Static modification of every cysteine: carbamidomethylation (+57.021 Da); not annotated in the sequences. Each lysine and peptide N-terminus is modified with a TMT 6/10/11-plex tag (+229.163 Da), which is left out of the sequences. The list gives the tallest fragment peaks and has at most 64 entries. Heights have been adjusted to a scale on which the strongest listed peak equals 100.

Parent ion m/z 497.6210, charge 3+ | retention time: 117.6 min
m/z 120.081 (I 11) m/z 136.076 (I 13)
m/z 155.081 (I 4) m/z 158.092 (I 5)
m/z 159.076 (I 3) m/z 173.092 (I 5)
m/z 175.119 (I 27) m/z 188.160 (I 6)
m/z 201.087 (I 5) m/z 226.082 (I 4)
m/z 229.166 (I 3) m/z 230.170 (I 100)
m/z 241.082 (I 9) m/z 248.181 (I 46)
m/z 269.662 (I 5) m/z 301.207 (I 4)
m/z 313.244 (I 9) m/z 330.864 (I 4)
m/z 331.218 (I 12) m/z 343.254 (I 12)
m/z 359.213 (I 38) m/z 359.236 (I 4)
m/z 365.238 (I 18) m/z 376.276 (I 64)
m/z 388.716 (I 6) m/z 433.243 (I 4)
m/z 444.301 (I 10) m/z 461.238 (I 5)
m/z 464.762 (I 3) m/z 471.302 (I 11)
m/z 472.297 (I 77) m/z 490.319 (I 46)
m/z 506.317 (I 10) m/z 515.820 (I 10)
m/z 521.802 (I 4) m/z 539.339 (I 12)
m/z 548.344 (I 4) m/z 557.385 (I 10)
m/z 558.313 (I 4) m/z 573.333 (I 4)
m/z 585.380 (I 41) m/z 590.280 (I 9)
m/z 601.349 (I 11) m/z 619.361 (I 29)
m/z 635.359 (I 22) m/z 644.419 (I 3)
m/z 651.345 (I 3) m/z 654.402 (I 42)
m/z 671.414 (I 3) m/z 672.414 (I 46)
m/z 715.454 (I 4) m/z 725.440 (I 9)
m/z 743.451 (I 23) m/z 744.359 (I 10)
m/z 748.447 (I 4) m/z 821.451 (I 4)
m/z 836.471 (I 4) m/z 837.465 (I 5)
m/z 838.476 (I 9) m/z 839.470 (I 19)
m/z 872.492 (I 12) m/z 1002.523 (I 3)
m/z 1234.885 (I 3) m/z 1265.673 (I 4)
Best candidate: ELLSAEENK
Chance of being right: 99%
Could also be: none in contention
Chemical formula: C59[13C]8H113N13[15N]2O22; Share of listed intensity explained: 63%; Cleavages seen: 8 of 8; Measured neutral mass: 1489.841 Da; Residues whose order the peaks leave open: none
What each peak is:
* 376.276 = y1
* 490.319 = y2
* 619.361 = y3
* 359.213 = b1
* 472.297 = b2
* 585.380 = b3
* 672.414 = b4
* 743.451 = b5
* 872.492 = b6
* 601.349 = y3-H2O
* 1002.523 = y7-NH3
* 558.313 = y8-NH3 2+
* 654.402 = b4-H2O
* 725.440 = b5-H2O
* 331.218 = a1
* 444.301 = a2
* 557.385 = a3
* 644.419 = a4
* 715.454 = a5
* 159.076 = int(SA)
* 173.092 = int(AE-CO)
* 201.087 = int(AE)
* 230.170 = whole tag

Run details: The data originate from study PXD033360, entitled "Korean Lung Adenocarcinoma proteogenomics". Source species: Homo sapiens. The sample: material: lung tissue; clinical group: never-smoker lung adenocarcinoma without EGFR or ALK alteration; extract: tryptic peptides, high-pH reversed-phase fraction, global proteome; fraction: 5. Proteolysis: trypsin. Instrument: Q Exactive (fragmentation by HCD).